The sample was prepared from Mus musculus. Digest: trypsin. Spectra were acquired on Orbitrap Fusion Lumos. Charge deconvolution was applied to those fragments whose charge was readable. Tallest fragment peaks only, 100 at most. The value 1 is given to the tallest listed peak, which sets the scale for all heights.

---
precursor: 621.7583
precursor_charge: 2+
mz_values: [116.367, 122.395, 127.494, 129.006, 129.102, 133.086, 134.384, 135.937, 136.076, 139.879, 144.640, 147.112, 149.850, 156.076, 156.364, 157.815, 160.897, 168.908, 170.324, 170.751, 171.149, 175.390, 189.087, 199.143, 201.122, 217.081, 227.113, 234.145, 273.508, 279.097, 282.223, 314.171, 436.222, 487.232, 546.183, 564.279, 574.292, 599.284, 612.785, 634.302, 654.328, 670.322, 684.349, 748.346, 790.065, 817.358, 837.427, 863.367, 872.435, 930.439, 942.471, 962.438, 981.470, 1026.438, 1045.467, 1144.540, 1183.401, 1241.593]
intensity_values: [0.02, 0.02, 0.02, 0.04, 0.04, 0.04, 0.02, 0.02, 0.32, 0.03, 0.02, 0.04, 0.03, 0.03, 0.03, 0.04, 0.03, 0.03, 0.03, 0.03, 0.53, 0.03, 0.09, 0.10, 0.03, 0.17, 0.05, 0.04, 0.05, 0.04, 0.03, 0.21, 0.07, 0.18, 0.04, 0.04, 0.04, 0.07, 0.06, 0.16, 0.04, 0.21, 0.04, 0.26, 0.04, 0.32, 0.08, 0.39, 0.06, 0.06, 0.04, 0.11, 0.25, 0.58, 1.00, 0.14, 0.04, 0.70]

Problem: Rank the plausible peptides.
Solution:
1) TDYDNFLM(ox)AH, 99%

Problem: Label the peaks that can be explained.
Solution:
ion	m/z
y1+	156.076
y2+	227.113
y4+	487.232
y5+	634.302
y6+	748.346
y7+	863.367
y8+	1026.438
b2+	217.081
y6-CH4SO+	684.349
y8-CH4SO+	962.438
a2+	189.087
Imm-Y	136.076

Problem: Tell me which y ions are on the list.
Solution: y1, y2, y4, y5, y6, y7 and y8.